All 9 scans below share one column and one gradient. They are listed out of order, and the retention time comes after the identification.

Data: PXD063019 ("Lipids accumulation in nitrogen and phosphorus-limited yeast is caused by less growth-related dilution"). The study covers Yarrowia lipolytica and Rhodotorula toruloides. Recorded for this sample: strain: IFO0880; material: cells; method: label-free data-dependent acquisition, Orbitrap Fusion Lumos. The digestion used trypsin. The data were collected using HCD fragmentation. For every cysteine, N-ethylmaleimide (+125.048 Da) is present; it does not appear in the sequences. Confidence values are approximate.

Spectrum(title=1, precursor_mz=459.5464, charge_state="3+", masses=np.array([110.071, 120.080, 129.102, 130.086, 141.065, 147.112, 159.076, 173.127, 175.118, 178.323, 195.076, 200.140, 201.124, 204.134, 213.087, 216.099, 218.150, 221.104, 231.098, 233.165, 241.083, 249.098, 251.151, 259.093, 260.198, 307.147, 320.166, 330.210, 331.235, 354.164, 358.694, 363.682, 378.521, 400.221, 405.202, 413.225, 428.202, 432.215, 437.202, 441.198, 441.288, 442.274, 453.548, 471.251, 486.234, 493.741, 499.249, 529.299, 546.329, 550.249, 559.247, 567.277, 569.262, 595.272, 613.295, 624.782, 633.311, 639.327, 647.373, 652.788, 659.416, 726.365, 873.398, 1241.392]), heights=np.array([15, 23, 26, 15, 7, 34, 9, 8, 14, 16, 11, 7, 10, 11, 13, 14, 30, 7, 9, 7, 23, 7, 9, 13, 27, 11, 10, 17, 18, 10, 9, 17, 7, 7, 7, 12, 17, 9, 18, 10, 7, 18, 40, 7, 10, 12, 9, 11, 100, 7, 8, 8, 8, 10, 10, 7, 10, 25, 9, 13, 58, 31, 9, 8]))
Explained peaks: 110.071 Imm-H, 120.080 Imm-F, 175.118 y1, 216.099 a2, 320.166 y5++, 363.682 y6++, 378.521 y9+++, 405.202 y7-CH4SO++, 413.225 y3, 428.202 y7-H2O++, 437.202 y7++, 453.548 precursor-H2O+++, 486.234 b4-H2O, 493.741 y8++, 567.277 y9++, 624.782 y10++, 639.327 y5, 726.365 y6, 873.398 y7
Rank 1: QDFLM[Oxidation]SPEHTR [high]
Recorded at 33.8 min

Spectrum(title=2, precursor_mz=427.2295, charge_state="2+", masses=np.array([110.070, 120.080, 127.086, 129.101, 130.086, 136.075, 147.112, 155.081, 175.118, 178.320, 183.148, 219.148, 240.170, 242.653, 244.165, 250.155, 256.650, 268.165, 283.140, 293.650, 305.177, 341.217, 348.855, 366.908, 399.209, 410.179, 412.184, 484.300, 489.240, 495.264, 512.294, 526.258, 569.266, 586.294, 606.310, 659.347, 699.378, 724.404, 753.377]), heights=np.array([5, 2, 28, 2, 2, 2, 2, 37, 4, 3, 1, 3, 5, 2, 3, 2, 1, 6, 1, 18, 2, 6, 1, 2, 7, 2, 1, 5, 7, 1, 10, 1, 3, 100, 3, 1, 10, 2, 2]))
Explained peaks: 127.086 a2, 155.081 b2, 175.118 y1, 240.170 a3, 250.155 b3-H2O, 268.165 b3, 283.140 internal PGQ, 293.650 y5++, 412.184 internal PGQE, 489.240 y4, 569.266 y5-NH3, 586.294 y5, 699.378 y6
Rank 1: GPLPGQER [fairly high]
Recorded at 22.0 min

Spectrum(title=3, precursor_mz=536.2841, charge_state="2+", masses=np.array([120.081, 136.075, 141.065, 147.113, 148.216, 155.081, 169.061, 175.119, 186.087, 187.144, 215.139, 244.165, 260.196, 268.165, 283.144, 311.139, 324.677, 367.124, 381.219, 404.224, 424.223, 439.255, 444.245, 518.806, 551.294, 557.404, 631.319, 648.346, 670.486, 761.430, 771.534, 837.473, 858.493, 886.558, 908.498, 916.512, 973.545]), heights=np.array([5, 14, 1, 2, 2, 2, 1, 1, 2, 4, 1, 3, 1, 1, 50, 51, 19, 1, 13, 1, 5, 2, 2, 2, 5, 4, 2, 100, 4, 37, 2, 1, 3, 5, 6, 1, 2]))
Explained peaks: 120.081 Imm-F, 136.075 Imm-Y, 175.119 y1, 283.144 a2, 311.139 b2, 324.677 y5++, 381.219 y6++, 404.224 y3, 424.223 b3, 551.294 y4, 631.319 y5-NH3, 648.346 y5, 761.430 y6, 908.498 y7
Rank 1: YFLPFQTR [high]
Recorded at 68.7 min

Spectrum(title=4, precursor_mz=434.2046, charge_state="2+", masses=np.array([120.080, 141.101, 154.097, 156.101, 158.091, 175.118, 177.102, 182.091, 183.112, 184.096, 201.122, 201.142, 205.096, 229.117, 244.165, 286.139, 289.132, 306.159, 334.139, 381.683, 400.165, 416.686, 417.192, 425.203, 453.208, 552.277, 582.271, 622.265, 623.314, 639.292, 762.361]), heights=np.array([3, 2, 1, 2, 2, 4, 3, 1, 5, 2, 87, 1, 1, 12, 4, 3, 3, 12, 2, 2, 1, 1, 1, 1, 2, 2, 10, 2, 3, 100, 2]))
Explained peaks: 120.080 Imm-F, 158.091 y1-NH3, 175.118 y1, 177.102 internal GF-CO, 201.122 a2, 205.096 internal GF, 229.117 b2, 286.139 b3, 289.132 y2-NH3, 306.159 y2, 334.139 internal GFE, 417.192 y3-H2O, 425.203 precursor-H2O++, 582.271 y4, 622.265 y5-NH3, 639.292 y5
Rank 1: DLGFEMR [fairly high]
Recorded at 53.2 min

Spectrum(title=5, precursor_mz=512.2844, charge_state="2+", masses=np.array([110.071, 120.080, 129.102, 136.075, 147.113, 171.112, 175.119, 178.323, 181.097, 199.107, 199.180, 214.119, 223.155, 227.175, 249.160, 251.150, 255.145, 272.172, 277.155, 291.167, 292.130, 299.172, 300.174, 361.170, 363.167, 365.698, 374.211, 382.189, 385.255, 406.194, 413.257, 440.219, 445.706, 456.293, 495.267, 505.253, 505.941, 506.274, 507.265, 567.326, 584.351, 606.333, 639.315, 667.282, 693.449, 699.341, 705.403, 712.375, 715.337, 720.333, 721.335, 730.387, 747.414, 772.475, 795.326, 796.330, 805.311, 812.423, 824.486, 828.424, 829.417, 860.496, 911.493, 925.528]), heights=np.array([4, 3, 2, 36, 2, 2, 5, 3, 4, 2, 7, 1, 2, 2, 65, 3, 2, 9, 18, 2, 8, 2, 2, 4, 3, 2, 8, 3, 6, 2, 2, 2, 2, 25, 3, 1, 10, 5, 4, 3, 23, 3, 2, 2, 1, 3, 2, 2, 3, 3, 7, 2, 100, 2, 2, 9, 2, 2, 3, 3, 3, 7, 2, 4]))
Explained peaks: 136.075 Imm-Y, 175.119 y1, 249.160 a2, 255.145 y2-NH3, 272.172 y2, 277.155 b2, 292.130 internal YQ, 363.167 internal YQA, 365.698 y6-NH3++, 374.211 y6++, 385.255 y3, 440.219 b3, 456.293 y4, 567.326 y5-NH3, 584.351 y5, 639.315 b5, 730.387 y6-NH3, 747.414 y6, 860.496 y7
Rank 1: YIYQALPR [high]
Recorded at 46.4 min

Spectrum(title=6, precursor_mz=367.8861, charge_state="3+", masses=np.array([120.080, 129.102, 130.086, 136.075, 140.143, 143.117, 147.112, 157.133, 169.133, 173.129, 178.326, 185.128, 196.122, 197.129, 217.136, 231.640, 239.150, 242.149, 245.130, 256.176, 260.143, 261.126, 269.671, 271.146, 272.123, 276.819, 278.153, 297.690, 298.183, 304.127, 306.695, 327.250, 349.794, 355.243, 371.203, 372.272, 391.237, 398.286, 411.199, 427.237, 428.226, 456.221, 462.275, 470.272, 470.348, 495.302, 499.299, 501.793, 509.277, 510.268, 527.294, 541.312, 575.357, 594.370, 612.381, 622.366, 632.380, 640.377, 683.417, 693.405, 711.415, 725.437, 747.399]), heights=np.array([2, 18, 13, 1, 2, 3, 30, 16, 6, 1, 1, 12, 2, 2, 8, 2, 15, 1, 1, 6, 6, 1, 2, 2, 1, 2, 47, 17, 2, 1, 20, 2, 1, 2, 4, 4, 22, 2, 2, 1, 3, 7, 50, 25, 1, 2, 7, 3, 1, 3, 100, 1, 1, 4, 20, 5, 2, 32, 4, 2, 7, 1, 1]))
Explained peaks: 120.080 b2-NH3++, 129.102 y1-H2O, 130.086 y1-NH3, 147.112 y1, 157.133 internal LA-CO, 185.128 internal LA, 196.122 y3++, 217.136 internal LM-CO, 231.640 y4++, 239.150 b2-NH3, 242.149 internal GLA, 245.130 internal LM, 256.176 b2, 260.143 y2-H2O, 261.126 y2-NH3, 272.123 internal VDG, 278.153 y2, 327.250 a3, 355.243 b3, 371.203 internal RVD, 391.237 y3, 428.226 internal RVDG, 462.275 y4, 470.272 b4, 499.299 a5, 501.793 y9++, 510.268 b5-NH3, 527.294 b5, 575.357 y5, 612.381 a6, 622.366 b6-H2O, 632.380 y6, 640.377 b6, 683.417 a7, 693.405 b7-H2O, 711.415 b7, 747.399 y7
Rank 1: VRVDGLALMK [high]
Recorded at 52.3 min

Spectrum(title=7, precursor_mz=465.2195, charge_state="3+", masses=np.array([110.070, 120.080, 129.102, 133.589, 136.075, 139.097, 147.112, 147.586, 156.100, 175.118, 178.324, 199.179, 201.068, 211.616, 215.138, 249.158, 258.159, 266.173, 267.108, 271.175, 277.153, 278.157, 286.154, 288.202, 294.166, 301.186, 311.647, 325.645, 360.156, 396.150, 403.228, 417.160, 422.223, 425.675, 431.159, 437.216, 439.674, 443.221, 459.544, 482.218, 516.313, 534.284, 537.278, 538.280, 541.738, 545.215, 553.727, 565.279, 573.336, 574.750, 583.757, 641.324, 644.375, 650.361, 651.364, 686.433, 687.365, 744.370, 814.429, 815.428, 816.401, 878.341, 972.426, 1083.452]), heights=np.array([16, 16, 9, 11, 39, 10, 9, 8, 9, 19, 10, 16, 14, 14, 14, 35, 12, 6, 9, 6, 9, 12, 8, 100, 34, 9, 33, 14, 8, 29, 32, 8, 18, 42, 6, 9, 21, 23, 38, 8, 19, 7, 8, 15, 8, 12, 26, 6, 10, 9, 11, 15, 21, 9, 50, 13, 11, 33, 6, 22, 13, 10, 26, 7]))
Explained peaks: 110.070 Imm-H, 147.586 b2++, 175.118 y1, 211.616 b3++, 266.173 a2, 271.175 y2-NH3, 288.202 y2, 294.166 b2, 325.645 b4++, 403.228 y3, 422.223 b3, 431.159 b5-NH3++, 439.674 b5++, 459.544 precursor-NH3+++, 516.313 y4, 541.738 y7-H2O++, 545.215 b7-NH3++, 553.727 b7++, 744.370 y5, 878.341 b5, 972.426 y6, 1083.452 y7-NH3
Rank 1: RHQCCIDLR [high]
Recorded at 47.8 min

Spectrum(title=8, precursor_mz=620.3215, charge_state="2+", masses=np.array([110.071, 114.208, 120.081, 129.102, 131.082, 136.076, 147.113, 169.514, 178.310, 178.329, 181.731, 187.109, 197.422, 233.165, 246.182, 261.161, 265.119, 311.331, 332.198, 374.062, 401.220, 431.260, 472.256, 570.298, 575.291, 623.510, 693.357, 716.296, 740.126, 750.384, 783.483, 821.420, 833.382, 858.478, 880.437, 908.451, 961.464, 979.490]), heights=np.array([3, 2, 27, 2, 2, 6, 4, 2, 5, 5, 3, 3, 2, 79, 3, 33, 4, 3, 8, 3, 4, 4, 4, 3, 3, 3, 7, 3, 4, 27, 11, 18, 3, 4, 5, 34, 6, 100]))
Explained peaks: 120.081 Imm-F, 129.102 y1-H2O, 147.113 y1, 233.165 a2, 246.182 y2, 261.161 b2, 332.198 b3, 401.220 b4-H2O, 431.260 y4, 472.256 b5-H2O, 693.357 y6, 750.384 y7, 821.420 y8, 908.451 y9, 961.464 y10-H2O, 979.490 y10
Rank 1: FIASAGFDNAVK [high]
Recorded at 51.5 min

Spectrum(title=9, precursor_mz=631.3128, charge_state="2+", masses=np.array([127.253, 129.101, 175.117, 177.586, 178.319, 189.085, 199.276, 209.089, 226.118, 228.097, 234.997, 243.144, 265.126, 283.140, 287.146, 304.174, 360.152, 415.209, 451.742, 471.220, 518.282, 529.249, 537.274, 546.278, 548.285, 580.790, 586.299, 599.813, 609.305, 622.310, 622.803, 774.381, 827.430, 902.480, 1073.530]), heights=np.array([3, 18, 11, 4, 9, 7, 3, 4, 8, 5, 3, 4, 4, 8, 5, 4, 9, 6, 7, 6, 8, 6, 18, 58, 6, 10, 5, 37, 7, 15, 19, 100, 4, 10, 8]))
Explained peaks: 175.117 y1, 189.085 b2, 228.097 b3-H2O, 243.144 internal NK, 360.152 b4, 451.742 y7++, 471.220 b5-NH3, 537.274 y9++, 548.285 y4, 580.790 y10++, 622.310 precursor-H2O++, 622.803 precursor-NH3++, 774.381 y6, 827.430 b8, 902.480 y7, 1073.530 y9
Rank 1: TSGNKPELMER [high]
Recorded at 22.1 min